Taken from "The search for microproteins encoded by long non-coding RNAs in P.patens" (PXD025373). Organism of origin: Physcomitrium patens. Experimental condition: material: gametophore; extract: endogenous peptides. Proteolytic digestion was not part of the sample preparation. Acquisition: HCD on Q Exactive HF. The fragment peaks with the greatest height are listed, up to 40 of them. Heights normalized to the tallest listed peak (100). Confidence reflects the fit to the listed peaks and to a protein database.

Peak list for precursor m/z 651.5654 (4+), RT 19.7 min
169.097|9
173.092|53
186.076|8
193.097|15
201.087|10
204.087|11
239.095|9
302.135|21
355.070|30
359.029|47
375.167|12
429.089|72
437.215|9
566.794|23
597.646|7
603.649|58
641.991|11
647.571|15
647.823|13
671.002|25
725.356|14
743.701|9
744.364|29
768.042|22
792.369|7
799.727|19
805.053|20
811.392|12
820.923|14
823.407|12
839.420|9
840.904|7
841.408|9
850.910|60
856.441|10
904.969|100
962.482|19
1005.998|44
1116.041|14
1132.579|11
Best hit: TAEAGYSDPATTHHEEGKEKKGFL
P(correct): 90%
Mods: none
Error: +1.0 ppm
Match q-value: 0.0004
Observed mass: 2602.232 Da
Peak annotations: y14²⁺ 820.923, y15²⁺ 856.441, y16²⁺ 904.969, y16³⁺ 603.649, y17²⁺ 962.482, y17³⁺ 641.991, y18²⁺ 1005.998, y18³⁺ 671.002, y19³⁺ 725.356, y20²⁺ 1116.041, y20³⁺ 744.364, y21³⁺ 768.042, b2 173.092, b3 302.135, int(PA) 169.097, int(AE) 201.087